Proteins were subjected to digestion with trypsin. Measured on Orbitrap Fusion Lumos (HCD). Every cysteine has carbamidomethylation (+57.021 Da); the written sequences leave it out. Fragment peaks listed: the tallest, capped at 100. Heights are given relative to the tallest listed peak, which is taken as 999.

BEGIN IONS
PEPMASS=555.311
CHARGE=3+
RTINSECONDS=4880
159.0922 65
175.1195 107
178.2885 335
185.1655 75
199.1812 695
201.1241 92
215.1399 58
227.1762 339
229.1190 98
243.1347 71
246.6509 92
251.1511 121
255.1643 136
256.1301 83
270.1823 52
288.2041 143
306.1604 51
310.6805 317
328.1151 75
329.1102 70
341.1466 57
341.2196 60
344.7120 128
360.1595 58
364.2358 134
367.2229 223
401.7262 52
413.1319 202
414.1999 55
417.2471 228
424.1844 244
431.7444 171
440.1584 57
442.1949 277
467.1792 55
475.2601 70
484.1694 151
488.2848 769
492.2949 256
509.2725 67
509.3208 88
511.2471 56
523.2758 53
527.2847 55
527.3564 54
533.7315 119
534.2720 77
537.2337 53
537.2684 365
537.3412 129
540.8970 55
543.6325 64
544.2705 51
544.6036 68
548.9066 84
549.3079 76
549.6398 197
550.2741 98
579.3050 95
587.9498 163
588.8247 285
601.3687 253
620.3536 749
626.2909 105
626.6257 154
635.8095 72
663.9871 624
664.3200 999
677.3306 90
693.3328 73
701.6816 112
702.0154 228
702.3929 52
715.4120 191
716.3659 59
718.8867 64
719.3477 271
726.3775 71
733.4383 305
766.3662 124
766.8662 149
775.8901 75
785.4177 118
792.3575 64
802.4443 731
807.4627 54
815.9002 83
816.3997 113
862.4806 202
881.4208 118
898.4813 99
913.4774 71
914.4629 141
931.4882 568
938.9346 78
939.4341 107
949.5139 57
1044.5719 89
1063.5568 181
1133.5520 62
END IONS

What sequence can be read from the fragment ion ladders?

Precursor: m/z 555.311; charge: 3+; neutral mass: 1662.911 Da.

y series read C-terminus first; origin at water plus a proton (19.018):
y1 175.1195: +156.1017 = R
y2 288.2041: +113.0846 = L/I
y3 417.2471: +129.0430 = E
y4 488.2848: +71.0377 = A
y5 601.3687: +113.0839 = L/I
y6 715.4120: +114.0433 = N
y7 802.4443: +87.0323 = S
y8 931.4882: +129.0439 = E
y9 1044.5719: +113.0837 = L/I
Beyond the last y ion, up to the whole peptide (MH+): 619.35 = a stretch that the mass alone does not identify

b series, read from the N-terminus, starting from a proton (1.007):
b2 251.1511: +250.1438 = possibly H + L/I (order not shown)
b3 364.2358: +113.0847 = L/I
b4 492.2949: +128.0591 = Q
b5 620.3536: +128.0587 = Q
b6 733.4383: +113.0847 = L/I
b7 862.4806: +129.0423 = E
b8 949.5139: +87.0333 = S
b9 1063.5568: +114.0429 = N

From these steps alone: <gap 250.1438>LQQLESNLAELR. I and L are not distinguished.

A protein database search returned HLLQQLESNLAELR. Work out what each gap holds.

The gap of 250.1438 is HL, calculated 250.143.
Total: 1662.905 Da calculated, 1662.911 Da from the precursor.

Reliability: 0.99
Fragment matches:
175.1195,y1
199.1812,LL-CO internal
215.1399,LE-CO internal
227.1762,LL internal
243.1347,LE internal
246.6509,b4^2
251.1511,b2
288.2041,y2
310.6805,b5^2
364.2358,b3
367.2229,b6^2
401.7262,y7^2
417.2471,y3
431.7444,b7^2
475.2601,b8^2
488.2848,y4
492.2949,b4
523.2758,b9-H2O^2
549.3079,p-H2O^3
549.6398,p-NH3^3
588.8247,b10^2
601.3687,y5
620.3536,b5
715.4120,y6
733.4383,b6
785.4177,y7-NH3
802.4443,y7
862.4806,b7
913.4774,y8-H2O
914.4629,y8-NH3
931.4882,y8
949.5139,b8
1044.5719,y9
1063.5568,b9